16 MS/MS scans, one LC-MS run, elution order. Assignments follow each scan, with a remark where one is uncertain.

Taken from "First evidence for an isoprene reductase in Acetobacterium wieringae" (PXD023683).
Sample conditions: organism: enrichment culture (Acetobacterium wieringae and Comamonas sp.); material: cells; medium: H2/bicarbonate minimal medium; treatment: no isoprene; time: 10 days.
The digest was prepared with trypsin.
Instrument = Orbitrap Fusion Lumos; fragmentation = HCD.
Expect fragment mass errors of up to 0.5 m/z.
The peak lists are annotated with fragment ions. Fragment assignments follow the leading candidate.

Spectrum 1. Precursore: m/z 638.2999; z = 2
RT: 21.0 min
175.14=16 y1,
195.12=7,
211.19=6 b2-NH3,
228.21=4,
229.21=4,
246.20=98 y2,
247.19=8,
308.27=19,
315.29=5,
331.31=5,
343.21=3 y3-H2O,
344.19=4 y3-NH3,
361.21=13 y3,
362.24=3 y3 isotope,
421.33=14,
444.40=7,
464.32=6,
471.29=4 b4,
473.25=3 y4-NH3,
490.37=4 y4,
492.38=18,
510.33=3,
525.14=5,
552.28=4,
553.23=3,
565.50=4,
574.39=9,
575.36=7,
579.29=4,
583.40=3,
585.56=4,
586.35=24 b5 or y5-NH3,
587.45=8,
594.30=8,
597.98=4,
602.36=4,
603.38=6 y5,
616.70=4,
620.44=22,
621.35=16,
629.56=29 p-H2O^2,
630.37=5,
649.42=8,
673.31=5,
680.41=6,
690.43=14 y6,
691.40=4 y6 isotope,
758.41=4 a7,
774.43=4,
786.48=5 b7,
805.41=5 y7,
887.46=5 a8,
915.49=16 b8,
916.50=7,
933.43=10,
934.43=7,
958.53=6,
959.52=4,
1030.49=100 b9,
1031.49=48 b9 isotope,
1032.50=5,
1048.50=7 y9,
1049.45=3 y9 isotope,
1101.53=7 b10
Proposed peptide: ARNEDSIEN[+0.9840]AR - secure, 99%

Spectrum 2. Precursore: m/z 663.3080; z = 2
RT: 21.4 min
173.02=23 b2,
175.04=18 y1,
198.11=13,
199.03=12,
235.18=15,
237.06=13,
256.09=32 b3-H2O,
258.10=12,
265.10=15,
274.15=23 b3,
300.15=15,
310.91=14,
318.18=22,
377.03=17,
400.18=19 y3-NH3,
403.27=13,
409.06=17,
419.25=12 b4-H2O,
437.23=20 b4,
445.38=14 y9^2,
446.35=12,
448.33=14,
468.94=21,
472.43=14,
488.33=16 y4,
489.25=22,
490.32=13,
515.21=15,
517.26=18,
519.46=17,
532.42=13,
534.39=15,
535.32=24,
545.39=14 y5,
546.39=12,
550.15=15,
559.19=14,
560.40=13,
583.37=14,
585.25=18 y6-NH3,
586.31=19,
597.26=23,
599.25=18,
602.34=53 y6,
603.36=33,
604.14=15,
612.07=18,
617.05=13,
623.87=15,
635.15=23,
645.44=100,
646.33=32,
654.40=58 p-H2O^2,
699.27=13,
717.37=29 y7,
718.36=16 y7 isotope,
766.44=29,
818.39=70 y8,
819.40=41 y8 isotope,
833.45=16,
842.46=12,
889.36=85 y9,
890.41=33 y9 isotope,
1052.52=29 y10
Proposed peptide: TATYATN[+0.9840]GGAQNR - probable, 85%; TATYATNGGAQN[+0.9840]R - outside chance, 10%
These differ only in where the modification sits.

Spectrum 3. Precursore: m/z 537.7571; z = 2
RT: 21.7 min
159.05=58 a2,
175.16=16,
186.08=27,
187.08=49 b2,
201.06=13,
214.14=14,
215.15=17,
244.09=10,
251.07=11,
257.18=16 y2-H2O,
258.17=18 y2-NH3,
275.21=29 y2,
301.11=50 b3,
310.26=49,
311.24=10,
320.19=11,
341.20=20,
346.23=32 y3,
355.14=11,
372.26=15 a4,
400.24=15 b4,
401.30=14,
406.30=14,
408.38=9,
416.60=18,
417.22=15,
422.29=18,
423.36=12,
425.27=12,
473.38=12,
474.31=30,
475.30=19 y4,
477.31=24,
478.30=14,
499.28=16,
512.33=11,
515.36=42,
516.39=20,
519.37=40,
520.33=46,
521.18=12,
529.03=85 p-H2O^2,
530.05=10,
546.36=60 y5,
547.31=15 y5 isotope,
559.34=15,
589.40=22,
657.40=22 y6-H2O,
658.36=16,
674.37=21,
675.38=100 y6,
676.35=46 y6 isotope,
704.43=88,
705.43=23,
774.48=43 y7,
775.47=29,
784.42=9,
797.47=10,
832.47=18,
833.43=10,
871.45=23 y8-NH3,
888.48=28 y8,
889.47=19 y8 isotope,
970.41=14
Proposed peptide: DANVEAQ[+0.9840]AQK - probable, 95%

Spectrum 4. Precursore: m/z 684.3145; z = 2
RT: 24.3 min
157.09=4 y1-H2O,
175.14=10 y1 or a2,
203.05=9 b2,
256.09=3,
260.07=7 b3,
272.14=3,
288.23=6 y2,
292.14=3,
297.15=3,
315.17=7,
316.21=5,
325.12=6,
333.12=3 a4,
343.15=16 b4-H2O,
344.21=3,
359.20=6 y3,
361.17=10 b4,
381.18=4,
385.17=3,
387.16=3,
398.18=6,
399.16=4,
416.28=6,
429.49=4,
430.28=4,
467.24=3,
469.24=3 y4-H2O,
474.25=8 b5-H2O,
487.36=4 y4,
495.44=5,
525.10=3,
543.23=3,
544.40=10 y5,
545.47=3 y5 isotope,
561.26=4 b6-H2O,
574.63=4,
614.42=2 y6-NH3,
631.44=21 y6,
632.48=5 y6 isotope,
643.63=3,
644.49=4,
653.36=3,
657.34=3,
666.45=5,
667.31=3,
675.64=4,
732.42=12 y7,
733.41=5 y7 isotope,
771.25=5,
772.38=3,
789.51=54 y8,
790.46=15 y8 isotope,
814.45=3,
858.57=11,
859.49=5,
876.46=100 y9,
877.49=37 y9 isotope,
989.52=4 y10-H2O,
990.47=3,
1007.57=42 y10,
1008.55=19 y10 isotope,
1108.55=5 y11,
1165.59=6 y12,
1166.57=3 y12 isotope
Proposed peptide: SN[+0.9840]GTMSGTSGQALR - secure, 98%

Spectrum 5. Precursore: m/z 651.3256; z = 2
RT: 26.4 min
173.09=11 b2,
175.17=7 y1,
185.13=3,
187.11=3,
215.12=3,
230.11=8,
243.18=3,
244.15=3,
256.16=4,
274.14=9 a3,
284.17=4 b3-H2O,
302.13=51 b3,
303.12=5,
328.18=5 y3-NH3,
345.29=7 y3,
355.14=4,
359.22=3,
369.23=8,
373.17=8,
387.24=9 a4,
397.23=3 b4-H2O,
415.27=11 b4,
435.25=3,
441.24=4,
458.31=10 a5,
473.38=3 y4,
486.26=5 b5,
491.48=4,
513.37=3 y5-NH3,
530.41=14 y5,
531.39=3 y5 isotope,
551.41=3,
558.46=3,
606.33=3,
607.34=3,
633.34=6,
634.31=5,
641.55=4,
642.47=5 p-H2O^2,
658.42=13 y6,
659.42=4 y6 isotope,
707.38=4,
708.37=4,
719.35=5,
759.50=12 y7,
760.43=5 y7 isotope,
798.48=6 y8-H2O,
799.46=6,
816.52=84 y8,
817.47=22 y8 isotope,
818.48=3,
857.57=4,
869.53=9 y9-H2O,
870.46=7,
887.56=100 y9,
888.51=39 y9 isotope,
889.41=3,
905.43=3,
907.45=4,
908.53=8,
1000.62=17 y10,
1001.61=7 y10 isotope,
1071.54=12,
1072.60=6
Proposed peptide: N[+0.9840]GEIAGTQGQGLR - secure, 98%

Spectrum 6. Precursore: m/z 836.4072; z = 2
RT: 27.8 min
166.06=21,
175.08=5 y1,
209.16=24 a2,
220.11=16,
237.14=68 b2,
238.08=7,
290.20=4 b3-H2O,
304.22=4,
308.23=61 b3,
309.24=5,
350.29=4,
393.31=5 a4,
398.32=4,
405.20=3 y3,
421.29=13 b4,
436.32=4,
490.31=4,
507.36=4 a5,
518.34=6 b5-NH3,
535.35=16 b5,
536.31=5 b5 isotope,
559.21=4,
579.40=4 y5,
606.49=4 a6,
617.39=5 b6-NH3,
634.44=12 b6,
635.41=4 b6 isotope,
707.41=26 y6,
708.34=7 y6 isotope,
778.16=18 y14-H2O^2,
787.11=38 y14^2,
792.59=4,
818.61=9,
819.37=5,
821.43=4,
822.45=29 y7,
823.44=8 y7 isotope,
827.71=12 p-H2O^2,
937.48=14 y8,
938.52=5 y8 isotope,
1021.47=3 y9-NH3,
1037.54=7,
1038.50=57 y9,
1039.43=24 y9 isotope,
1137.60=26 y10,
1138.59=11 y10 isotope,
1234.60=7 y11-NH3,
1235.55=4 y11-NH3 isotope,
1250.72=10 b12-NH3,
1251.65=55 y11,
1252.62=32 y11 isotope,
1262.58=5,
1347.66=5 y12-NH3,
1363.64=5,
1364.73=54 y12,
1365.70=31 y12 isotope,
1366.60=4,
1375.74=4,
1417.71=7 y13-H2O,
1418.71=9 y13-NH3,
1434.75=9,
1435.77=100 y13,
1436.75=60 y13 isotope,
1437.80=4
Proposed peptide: VHALNVTDN[+0.9840]QSSVMR - favoured, 75%; VHALNVTDNQ[+0.9840]SSVMR - outside chance, 25%
These differ only in where the modification sits.

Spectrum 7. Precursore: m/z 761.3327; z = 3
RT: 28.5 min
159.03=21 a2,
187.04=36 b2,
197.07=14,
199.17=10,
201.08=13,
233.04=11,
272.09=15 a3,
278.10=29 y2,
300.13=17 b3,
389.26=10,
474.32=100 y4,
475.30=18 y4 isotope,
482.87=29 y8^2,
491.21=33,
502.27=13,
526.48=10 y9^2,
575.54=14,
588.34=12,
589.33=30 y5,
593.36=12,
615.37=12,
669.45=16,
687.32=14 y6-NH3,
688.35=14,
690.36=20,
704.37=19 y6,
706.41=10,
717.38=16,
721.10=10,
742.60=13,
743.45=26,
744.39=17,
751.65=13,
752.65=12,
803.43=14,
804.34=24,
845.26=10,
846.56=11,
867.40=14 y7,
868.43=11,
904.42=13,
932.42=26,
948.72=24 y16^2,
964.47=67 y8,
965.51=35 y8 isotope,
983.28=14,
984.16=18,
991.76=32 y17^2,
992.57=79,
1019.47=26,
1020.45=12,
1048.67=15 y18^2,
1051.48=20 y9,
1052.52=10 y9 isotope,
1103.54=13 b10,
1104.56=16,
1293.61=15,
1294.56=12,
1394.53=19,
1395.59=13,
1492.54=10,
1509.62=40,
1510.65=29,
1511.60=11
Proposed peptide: DAISESDRNN[+0.9840]QSPYDDPVMK - uncertain, 50%; DAISESDRN[+0.9840]NQSPYDDPVMK - uncertain, 45%
These differ only in where the modification sits.

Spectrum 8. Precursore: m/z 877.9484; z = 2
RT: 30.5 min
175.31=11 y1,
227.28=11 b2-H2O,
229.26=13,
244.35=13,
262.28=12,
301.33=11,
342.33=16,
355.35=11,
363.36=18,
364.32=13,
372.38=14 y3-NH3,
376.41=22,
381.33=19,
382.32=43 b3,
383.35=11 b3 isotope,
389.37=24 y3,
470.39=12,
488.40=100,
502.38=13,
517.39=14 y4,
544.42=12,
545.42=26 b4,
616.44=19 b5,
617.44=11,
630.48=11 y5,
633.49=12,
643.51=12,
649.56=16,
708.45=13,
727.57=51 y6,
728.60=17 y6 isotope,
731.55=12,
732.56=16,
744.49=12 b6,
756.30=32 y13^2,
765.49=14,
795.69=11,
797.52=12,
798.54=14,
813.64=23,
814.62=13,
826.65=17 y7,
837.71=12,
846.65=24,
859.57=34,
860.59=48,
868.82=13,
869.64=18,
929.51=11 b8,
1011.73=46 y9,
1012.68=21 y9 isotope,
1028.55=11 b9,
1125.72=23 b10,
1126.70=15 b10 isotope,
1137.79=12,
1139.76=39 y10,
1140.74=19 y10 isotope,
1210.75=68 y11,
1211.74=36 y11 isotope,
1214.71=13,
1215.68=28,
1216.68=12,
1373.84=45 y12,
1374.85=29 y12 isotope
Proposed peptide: N[+0.9840]EHYAQGQVPLQTLR - uncertain, 60%; NEHYAQ[+0.9840]GQVPLQTLR - outside chance, 15%
These differ only in where the modification sits.

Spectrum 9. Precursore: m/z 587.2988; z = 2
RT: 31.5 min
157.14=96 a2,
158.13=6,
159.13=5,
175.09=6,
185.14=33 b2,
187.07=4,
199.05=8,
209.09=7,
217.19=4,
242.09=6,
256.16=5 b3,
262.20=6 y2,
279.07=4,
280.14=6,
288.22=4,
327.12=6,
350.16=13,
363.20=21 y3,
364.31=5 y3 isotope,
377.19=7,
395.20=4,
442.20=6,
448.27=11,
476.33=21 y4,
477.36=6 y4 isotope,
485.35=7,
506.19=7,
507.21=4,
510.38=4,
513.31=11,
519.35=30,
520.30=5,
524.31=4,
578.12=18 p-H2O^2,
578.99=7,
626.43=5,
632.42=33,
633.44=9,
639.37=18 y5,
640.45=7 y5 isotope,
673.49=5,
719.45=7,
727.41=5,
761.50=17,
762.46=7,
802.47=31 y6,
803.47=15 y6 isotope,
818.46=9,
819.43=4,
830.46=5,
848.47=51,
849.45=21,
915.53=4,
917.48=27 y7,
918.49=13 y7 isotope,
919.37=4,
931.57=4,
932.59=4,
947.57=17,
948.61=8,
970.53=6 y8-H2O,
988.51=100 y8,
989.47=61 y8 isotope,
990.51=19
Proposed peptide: AIADYYLTDK at M+1 - secure, 99%

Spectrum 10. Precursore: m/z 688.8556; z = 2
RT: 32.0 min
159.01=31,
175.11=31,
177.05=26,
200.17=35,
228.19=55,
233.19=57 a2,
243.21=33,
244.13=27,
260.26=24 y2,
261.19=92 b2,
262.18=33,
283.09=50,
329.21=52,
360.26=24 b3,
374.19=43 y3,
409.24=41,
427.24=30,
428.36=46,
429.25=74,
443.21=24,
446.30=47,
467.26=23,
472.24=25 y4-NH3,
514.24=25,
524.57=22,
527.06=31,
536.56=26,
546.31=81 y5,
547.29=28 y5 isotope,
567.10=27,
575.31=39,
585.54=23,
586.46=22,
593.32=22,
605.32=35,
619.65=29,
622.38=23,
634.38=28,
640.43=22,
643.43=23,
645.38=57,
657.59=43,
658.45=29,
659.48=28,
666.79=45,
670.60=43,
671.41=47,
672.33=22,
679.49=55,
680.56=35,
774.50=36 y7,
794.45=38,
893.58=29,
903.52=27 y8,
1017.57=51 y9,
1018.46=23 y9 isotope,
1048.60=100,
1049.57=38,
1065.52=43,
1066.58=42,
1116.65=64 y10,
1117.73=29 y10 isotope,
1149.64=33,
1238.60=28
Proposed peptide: IFVNEDIGN[+0.9840]NIK - probable, 90%; IFVNEDIGNN[+0.9840]IK - outside chance, 10%
These differ only in where the modification sits.

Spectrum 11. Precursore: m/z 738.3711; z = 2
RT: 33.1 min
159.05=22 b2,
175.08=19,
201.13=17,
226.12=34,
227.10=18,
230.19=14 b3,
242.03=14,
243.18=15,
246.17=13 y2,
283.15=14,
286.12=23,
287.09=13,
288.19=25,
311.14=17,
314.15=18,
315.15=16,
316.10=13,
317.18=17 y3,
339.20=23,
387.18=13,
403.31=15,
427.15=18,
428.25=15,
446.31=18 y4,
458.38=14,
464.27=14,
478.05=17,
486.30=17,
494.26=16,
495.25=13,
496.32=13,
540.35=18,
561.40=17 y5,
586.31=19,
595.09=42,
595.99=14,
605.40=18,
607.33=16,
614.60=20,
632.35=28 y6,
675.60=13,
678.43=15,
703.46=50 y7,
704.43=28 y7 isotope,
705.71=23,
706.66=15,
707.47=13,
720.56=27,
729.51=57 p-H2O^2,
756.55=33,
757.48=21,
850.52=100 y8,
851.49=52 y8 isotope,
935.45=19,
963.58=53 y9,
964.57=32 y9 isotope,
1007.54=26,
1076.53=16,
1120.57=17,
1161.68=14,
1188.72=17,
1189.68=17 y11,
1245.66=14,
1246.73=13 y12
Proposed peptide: TGAGPQ[+0.9840]IFAADEAVK - probable, 85%

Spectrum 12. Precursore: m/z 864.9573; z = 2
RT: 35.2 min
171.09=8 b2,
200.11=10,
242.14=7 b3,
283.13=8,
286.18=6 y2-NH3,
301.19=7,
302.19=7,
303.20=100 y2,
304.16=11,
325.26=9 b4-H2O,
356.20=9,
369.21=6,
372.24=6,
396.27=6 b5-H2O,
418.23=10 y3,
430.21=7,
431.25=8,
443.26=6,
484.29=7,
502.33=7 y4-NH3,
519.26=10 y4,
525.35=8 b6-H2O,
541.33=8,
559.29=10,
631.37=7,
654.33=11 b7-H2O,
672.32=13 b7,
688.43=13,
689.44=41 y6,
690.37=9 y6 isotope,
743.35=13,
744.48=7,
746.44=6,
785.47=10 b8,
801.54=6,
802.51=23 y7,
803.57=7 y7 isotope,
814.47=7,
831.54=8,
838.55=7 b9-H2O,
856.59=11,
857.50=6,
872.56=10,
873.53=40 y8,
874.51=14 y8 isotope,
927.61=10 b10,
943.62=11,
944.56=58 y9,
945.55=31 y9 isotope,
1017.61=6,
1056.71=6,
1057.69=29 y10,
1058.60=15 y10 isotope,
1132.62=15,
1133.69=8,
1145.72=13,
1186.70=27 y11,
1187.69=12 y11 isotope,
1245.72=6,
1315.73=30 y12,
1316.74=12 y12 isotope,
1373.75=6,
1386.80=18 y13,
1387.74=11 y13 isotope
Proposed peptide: IGATAEEIAAIGITN[+0.9840]QR - probable, 95%

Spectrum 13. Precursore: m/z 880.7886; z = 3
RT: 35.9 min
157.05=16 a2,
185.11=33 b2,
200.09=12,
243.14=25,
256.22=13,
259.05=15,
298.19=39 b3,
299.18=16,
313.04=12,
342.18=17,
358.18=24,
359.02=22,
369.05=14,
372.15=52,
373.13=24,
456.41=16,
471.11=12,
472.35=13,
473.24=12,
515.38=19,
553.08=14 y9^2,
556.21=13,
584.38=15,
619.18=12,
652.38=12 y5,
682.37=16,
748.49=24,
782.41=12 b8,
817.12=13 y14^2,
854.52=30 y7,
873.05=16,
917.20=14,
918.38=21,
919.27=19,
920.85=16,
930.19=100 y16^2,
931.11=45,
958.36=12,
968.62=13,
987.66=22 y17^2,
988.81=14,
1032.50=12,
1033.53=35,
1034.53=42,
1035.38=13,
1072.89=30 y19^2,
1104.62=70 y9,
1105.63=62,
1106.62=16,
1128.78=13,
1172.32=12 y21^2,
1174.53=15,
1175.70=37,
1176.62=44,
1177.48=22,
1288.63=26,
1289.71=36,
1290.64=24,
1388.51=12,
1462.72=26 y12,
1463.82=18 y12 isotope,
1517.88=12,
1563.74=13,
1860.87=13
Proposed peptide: ALIAQGIDPEAVTEQHISDQLYTK - probable, 90%

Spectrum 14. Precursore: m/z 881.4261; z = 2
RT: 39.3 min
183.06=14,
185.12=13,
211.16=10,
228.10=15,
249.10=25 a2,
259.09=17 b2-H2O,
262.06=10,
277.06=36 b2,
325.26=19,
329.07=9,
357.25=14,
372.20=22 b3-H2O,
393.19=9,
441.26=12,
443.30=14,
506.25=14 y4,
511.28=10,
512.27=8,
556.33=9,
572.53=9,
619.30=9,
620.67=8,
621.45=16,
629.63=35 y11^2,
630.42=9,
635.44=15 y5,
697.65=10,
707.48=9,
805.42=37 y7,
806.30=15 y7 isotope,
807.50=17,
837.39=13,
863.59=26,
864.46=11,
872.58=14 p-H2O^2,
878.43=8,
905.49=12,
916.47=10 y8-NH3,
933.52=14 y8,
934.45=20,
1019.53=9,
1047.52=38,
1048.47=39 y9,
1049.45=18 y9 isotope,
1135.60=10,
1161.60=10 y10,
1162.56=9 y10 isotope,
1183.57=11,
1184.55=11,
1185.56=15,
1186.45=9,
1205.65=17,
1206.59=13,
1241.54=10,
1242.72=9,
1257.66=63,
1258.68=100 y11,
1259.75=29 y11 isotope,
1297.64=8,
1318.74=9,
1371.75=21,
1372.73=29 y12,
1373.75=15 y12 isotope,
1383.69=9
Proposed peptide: EFINPIN[+0.9840]QGIEEAMR - favoured, 70%; EFINPINQ[+0.9840]GIEEAMR - outside chance, 15%; EFIN[+0.9840]PINQGIEEAMR - outside chance, 10%
These differ only in where the modification sits.

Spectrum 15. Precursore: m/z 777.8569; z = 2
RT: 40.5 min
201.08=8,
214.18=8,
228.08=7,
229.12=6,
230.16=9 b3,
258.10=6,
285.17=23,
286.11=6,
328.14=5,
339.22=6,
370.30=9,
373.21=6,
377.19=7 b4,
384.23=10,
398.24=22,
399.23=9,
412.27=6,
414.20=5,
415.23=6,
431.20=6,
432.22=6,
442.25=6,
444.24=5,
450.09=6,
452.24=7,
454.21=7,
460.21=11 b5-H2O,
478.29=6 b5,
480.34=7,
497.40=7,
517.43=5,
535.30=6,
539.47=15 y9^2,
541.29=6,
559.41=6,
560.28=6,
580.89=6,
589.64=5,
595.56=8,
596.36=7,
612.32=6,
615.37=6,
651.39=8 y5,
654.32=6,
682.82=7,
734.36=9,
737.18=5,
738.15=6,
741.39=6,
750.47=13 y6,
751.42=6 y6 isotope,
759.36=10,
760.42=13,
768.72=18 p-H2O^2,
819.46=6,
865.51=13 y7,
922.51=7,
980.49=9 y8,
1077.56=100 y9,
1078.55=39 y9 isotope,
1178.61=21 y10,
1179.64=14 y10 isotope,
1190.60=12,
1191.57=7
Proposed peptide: N[+0.9840]GGFTPDDVSEIFR - probable, 95%

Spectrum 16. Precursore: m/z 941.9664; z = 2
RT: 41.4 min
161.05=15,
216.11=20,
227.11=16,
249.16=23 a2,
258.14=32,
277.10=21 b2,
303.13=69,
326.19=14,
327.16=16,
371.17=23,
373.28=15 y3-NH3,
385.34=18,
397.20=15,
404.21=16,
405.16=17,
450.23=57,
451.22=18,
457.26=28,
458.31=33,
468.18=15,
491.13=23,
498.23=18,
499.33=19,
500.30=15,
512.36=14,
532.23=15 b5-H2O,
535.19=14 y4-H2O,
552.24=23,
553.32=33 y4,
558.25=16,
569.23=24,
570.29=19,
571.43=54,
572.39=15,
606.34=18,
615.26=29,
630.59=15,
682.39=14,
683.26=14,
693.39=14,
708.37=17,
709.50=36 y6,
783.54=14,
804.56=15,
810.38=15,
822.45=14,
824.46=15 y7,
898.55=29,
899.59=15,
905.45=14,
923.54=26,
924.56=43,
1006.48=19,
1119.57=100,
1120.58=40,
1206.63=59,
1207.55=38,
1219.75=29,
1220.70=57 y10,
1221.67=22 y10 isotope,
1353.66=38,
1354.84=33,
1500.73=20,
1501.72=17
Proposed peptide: YLSADLPWLDGVYN[+0.9840]QK - outside chance, 25%; YLSADLPWLDGVYNQ[+0.9840]K - outside chance, 25%
These differ only in where the modification sits.